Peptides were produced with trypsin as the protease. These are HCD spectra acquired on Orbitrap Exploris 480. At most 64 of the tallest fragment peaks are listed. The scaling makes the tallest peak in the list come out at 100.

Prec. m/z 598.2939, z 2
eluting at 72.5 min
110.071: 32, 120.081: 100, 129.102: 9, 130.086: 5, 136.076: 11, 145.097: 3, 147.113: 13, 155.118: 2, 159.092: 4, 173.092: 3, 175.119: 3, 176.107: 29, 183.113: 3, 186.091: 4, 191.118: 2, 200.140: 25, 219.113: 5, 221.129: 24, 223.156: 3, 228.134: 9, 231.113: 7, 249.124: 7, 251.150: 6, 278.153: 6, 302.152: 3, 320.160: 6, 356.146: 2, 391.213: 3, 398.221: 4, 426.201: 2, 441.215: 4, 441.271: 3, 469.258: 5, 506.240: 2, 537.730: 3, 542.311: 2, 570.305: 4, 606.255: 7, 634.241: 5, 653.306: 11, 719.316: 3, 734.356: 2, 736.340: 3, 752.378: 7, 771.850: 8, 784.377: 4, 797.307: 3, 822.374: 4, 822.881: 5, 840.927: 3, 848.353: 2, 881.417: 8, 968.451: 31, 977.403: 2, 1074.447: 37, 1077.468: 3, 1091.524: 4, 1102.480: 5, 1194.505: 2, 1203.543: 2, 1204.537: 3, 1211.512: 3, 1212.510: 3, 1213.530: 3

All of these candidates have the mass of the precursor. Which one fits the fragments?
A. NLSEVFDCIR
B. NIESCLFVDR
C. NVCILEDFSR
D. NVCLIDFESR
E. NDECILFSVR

NLSEVFDCIR, choice A. b and y ions matched to peaks: 9 for A, 4 for B, 1 for C, 1 for D and 1 for E.

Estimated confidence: high
Peaks accounted for: 175.119 = y1, 391.213 = y3, 506.240 = y4, 653.306 = y5, 752.378 = y6, 881.417 = y7, 441.215 = y7^2, 968.451 = y8, 228.134 = b2, 426.201 = b4-H2O, 200.140 = a2, 120.081 = F immonium